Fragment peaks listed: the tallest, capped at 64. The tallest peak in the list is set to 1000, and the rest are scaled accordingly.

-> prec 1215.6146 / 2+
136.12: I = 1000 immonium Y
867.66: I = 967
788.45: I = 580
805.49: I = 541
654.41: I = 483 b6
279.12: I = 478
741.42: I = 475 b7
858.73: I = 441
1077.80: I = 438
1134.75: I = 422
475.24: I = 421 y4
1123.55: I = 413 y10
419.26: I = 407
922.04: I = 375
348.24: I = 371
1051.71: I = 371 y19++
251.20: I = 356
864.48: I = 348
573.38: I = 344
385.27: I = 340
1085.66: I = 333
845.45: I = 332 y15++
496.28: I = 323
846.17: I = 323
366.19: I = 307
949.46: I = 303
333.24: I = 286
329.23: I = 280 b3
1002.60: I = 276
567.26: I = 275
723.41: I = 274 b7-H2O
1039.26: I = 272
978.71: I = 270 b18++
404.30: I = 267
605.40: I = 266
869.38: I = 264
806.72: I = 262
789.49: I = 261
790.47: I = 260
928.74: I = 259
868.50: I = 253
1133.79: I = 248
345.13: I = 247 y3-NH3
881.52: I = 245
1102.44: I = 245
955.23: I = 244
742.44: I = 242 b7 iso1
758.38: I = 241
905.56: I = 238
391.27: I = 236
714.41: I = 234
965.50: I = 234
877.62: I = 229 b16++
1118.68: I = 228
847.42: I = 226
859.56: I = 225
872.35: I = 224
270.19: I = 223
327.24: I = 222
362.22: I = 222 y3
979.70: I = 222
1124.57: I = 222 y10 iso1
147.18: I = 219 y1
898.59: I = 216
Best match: KVTPIDSPPVWSPEGYMALQSK
P(correct): 90%
Could also be: n/a
Monoisotopic mass: 2429.2301 Da; Precursor mass error: -6.3 ppm; Intensity explained: 27%; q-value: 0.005; Protein's organism: Homo sapiens; Order not shown by the fragments: K1-T3, P4-D6, P8-S12, P13-Y16, M17-A18, Q20-S21

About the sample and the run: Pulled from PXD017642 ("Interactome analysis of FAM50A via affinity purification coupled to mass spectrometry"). Sample: Homo sapiens. Streptavidin (Mag-Strep XT) affinity purification from whole-cell extracts, on-bead trypsin digestion, TCEP reduction; nanoLC-MS/MS on a 50 cm PepMap C18 column with a 120 min gradient, Orbitrap Fusion, HCD with ion-trap MS/MS. Protease: trypsin. MS2 spectra: HCD, acquired on Orbitrap Fusion. Expect fragment mass errors of up to 0.5 m/z.